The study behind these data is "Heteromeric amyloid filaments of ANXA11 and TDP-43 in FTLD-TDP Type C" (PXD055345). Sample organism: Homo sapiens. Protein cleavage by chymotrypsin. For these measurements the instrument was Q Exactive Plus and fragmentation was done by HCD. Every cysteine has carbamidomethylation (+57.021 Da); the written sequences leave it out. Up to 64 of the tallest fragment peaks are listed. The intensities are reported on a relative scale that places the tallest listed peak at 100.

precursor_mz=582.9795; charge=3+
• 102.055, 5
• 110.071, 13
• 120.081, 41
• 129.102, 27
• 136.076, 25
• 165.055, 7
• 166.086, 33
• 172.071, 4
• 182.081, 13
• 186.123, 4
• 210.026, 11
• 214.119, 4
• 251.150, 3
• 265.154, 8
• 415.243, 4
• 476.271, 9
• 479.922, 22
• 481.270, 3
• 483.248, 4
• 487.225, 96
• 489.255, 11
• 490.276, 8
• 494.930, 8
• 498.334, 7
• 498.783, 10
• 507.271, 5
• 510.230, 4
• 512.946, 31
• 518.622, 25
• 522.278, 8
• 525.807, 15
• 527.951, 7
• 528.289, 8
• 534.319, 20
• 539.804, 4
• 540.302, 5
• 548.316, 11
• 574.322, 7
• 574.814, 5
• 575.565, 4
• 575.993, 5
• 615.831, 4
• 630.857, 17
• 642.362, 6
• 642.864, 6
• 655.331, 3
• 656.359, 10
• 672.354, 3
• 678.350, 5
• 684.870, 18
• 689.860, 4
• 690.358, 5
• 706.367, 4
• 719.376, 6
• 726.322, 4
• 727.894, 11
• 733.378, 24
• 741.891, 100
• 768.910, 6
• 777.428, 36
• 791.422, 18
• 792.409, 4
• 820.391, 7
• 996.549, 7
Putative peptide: SQRDPSLRKSGVGNVF (probable, 90%)
Mods: none
Theoretical neutral mass: 1745.9173 Da
Explained intensity: 44%
Observed mass: 1745.917 Da
Interpreted peaks: b14++ at 741.891, b4 at 487.225, F immonium at 120.081, y1 at 166.086, b14-NH3++ at 733.378, b13++ at 684.870, b15++ at 791.422, y12++ at 630.857, b12++ at 656.359, y2 at 265.154, internal GN at 172.071, internal NV-CO at 186.123, internal NV at 214.119